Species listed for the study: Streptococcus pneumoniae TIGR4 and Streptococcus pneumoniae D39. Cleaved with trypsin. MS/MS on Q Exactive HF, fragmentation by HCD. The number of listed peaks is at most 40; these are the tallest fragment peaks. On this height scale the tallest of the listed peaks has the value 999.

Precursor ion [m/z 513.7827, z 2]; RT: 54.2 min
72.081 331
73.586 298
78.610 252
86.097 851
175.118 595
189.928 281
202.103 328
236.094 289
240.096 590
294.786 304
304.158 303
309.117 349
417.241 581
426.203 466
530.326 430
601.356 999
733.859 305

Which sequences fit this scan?
[-17.0265]-QQSVAIIER
Match probability: 0.99

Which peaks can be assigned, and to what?
y5+ = 601.36, imm L/I = 86.10, y1+ = 175.12, b2+ = 240.10, y3+ = 417.24, b4+ = 426.20, y4+ = 530.33, b3-H2O+ = 309.12, imm V = 72.08, y2+ = 304.16

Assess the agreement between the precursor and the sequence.
Using the theoretical m/z of 513.7826, one obtains an error of +0.3 ppm.